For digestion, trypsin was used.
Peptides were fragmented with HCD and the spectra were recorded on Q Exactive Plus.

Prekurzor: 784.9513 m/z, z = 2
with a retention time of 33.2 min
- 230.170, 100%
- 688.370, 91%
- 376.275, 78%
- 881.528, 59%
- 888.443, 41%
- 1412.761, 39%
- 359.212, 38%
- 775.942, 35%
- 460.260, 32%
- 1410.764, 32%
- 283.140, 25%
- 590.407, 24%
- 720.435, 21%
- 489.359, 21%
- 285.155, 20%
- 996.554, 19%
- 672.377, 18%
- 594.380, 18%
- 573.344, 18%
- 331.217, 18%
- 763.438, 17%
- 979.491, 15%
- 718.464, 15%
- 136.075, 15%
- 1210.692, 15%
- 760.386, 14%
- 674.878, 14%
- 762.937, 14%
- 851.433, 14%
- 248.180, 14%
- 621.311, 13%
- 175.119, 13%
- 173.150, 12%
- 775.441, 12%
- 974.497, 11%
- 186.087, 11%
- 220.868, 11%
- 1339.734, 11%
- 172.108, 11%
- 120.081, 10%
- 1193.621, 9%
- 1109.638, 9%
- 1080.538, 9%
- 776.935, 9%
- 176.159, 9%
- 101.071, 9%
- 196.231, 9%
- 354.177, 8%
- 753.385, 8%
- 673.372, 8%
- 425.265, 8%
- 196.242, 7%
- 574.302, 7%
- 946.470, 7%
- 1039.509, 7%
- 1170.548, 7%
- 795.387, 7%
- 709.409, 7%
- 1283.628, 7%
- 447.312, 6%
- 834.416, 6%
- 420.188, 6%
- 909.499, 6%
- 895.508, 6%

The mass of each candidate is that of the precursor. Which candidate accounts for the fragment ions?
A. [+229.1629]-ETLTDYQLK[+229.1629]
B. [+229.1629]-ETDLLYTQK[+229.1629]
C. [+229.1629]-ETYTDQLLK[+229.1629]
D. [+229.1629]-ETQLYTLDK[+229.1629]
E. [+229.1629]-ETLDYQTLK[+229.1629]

The peptide is [+229.1629]-ETLDYQTLK[+229.1629] (E).

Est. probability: 99%
Annotated peaks: 376.28 y1, 489.36 y2, 590.41 y3, 718.46 y4, 881.53 y5, 996.55 y6, 1109.64 y7, 1210.69 y8, 359.21 b1, 460.26 b2, 573.34 b3, 688.37 b4, 851.43 b5, 979.49 b6, 1080.54 b7, 1193.62 b8, 331.22 a1, 775.94 prec-H2O++, 101.07 Q immonium, 136.08 Y immonium, 230.17 whole tag